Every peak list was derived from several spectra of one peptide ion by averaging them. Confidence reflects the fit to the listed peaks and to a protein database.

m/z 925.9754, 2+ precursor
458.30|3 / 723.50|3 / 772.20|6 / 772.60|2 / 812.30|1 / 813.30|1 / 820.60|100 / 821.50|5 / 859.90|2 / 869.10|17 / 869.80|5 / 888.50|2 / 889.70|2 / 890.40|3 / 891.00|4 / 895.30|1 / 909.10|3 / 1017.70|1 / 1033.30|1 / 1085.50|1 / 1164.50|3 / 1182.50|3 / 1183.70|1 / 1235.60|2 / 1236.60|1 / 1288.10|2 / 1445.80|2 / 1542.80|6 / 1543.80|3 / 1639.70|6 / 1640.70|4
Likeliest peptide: NPPPPLAFEEWDGLLR
Posterior probability: 99%
Modified residues: none
Molecular formula: C87H127N21O24
Calculated mass: 1849.9363 Da
Taxon: Schizosaccharomyces pombe
Fragment ions: y4 458.30, y7 888.50, y9 1164.50, y10 1235.60, y12 1445.80, y12++ 723.50, y13 1542.80, y14 1639.70, y14++ 820.60, y15++ 869.10, y10 isotope 1236.60, y13 isotope 1543.80, y14 isotope 1640.70

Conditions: Material from Schizosaccharomyces pombe was analysed. Spectra were acquired by CID fragmentation. Low-resolution MS/MS; allow 0.5 m/z on fragment masses.